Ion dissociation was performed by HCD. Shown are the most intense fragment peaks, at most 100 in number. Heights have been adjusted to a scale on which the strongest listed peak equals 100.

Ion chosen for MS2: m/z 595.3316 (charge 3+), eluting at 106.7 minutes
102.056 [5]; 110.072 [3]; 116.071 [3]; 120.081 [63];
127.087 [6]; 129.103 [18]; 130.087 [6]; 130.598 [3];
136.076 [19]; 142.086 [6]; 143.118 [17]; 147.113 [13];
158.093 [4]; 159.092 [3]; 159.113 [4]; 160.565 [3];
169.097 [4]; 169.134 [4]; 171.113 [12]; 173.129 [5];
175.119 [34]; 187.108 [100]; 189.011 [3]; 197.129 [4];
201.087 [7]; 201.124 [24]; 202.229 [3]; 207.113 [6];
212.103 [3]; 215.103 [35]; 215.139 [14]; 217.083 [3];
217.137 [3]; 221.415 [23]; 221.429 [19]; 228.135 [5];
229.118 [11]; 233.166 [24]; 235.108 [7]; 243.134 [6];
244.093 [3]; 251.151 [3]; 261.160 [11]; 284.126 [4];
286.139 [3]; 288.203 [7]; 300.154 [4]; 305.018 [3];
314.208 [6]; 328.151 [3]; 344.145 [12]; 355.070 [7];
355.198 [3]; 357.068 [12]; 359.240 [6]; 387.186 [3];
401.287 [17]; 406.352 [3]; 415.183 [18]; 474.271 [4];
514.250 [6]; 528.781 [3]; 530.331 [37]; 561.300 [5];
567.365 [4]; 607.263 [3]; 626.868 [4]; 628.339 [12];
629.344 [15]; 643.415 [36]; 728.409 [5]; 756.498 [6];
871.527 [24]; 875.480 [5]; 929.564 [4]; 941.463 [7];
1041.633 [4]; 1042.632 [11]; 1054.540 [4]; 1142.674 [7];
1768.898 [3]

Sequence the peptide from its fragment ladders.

Precursor m/z 595.3316, charge 3+, neutral mass 1782.973 Da.

y ladder, read from the C-terminal end, beginning with water plus a proton (19.018):
y1 175.119: +156.101 = R
y2 288.203: +113.084 = L/I
y3 401.287: +113.084 = L/I
y4 530.331: +129.044 = E
y5 643.415: +113.084 = L/I
y6 756.498: +113.083 = L/I
y7 871.527: +115.029 = D
y9 1041.633: +170.106 = possibly A + V, or G + L/I (order not shown)
y10 1142.674: +101.041 = T
Step from the last y ion to MH+: 641.31 = a gap that this step does not resolve

Series: b; read from: N-terminus; start: a proton (1.007):
b2 215.103: +214.096 = possibly D + V (order not shown)
b3 344.145: +129.042 = E
b4 415.183: +71.038 = A
b5 514.250: +99.067 = V

Between the cleavages of b 514.250 and y 1142.674, by the precursor mass: 128.06 = Q

Combined: [214.096 Da]EAVQT[170.106 Da]DLLELLR. These steps give only the mass of each gap. L stands for leucine or isoleucine, which have the same mass.

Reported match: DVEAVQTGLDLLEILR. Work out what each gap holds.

214.096 Da is DV, whose residues add up to 214.095.
170.106 Da is GL, whose residues add up to 170.106.
Calculated mass 1782.973 Da; observed 1782.973 Da.

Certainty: very high
Fragment assignments: 175.12 y1, 288.20 y2, 401.29 y3, 530.33 y4, 643.42 y5, 756.50 y6, 871.53 y7, 1041.63 y9, 1142.67 y10, 215.10 b2, 344.15 b3, 415.18 b4, 514.25 b5, 158.09 y1-17, 626.87 y11-18^2+, 187.11 a2, 387.19 a4, 143.12 int AV-28, 171.11 int AV, 201.09 int EA, 201.12 int VE-28, 215.14 int LE-28, 228.14 int VQ, 229.12 int VE, 243.13 int LE, 286.14 int GLD, 300.15 int VEA, 102.06 immonium E